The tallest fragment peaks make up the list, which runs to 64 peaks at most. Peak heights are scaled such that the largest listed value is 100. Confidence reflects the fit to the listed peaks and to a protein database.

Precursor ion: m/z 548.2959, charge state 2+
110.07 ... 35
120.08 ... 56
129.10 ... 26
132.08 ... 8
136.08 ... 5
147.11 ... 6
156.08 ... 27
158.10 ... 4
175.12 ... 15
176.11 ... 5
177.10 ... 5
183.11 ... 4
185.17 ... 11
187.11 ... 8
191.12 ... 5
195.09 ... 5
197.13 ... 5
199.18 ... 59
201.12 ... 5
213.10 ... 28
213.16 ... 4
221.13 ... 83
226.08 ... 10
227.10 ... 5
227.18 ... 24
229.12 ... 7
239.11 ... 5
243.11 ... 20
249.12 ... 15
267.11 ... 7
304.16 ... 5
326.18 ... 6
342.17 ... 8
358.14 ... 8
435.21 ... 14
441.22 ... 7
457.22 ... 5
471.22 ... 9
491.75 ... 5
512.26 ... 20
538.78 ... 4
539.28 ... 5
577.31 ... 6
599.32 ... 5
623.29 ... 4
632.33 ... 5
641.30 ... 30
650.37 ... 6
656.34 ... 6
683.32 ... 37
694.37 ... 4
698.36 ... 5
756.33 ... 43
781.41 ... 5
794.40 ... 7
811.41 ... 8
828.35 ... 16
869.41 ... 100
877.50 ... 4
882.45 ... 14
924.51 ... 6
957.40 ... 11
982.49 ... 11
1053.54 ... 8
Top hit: IILDEAHER - almost certain
Mods: none | Precursor error: +4.8 ppm | Explained intensity: 40% | Order not fixed by the main ion series: none
Peak annotations:
110.07: immonium H
175.12: y1
199.18: a2
227.18: b2
304.16: y2
435.21: y7 2+
441.22: y3
491.75: y8 2+
512.26: y4
539.28: parent-H2O 2+
623.29: y5-H2O
641.30: y5
756.33: y6
869.41: y7
982.49: y8

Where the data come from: The sample material stems from Homo sapiens. Precursor fragmentation: HCD.